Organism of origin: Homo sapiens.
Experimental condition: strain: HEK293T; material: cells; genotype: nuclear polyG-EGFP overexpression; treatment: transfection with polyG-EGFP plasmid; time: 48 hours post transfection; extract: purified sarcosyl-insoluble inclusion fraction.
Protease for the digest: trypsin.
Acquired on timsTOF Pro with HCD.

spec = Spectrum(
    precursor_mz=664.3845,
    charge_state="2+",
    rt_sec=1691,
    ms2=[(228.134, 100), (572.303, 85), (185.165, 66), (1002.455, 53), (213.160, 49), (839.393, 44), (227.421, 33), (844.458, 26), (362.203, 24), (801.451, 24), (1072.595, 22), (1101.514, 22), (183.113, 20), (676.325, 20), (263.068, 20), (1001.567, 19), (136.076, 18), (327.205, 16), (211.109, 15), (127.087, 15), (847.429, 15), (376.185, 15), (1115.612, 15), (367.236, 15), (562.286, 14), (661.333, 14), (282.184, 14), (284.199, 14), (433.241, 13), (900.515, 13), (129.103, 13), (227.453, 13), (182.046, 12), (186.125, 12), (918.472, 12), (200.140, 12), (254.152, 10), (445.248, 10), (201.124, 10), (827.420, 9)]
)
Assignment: unknown
Precursor neutral mass: 1326.754 Da